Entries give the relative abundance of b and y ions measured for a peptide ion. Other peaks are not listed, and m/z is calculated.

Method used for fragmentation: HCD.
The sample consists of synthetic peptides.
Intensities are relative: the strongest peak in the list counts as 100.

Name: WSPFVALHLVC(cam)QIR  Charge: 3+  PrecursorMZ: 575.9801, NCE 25
175.119 1 y1
274.119 16 b2
463.255 2 y7(2+)
519.797 2 y8(2+)
555.316 10 y9(2+)
575.824 4 b10(2+)
576.292 12 y4
604.850 11 y10(2+)
675.361 4 y5
678.384 10 y11(2+)
726.911 100 y12(2+)
770.427 18 y13(2+)
788.445 4 y6
925.504 4 y7

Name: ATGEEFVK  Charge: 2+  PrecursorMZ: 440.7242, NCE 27
147.113 10 y1
173.092 29 b2
246.181 7 y2
393.250 6 y3
405.206 17 y7(2+)
522.292 10 y4
651.335 9 y5
708.356 100 y6
809.404 16 y7

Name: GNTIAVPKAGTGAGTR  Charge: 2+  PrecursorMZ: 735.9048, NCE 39
172.072 12 b2
175.119 17 y1
273.119 26 b3
276.167 4 y2
386.203 5 b4
409.728 3 y9(2+)
457.241 6 b5
458.254 9 y10(2+)
562.294 3 y6
619.316 9 y7
690.353 17 y8
818.448 5 y9
915.501 100 y10
1014.569 14 y11
1085.606 25 y12

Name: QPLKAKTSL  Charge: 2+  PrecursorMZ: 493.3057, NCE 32
132.102 46 y1
219.134 100 y2
320.182 15 y3
324.208 14 y6(2+)
339.203 8 b3
380.750 16 y7(2+)
427.758 66 b8(2+)
429.276 30 y8(2+)
448.277 38 y4
519.314 72 y5
538.335 11 b5
647.409 52 y6
760.493 54 y7
854.509 15 b8
857.545 7 y8

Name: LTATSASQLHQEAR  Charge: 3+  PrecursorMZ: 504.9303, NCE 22
215.139 20 b2
246.156 3 y2
387.224 2 b4
484.749 3 y8(2+)
503.257 1 y4
520.268 7 y9(2+)
563.784 19 y10(2+)
614.307 31 y11(2+)
640.316 3 y5
649.826 100 y12(2+)
700.350 30 y13(2+)
753.400 1 y6
968.491 1 y8

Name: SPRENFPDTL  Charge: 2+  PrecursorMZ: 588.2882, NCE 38
132.102 22 y1
185.092 10 b2
233.150 33 y2
292.643 4 b5(2+)
341.193 7 b3
366.177 4 b6(2+)
445.229 11 y4
470.236 7 b4
584.279 55 b5
592.298 2 y5
731.347 100 b6
943.427 92 b8
1044.474 7 b9

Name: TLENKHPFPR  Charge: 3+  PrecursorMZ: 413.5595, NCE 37
175.119 20 y1
215.139 9 b2
258.650 6 y4(2+)
272.172 25 y2
327.180 7 y5(2+)
362.193 3 b6(2+)
419.240 12 y3
448.248 2 y7(2+)
512.770 2 y8(2+)
516.293 100 y4
653.352 23 y5
781.447 4 y6
895.490 2 y7

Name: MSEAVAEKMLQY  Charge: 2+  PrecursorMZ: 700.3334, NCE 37
182.081 63 y1
219.080 96 b2
310.140 28 y2
348.122 100 b3
406.205 9 y6(2+)
419.159 100 b4
423.224 7 y3
518.228 20 b5
589.265 11 b6
682.359 39 y5
718.308 11 b7
811.402 13 y6
846.403 22 b8
882.439 35 y7
977.443 31 b9
981.507 11 y8
1052.544 6 y9
1090.527 7 b10

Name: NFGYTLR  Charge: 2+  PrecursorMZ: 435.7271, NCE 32
175.119 14 y1
262.119 9 b2
288.203 6 y2
319.140 3 b3
389.251 20 y3
552.314 20 y4
609.336 100 y5
756.404 8 y6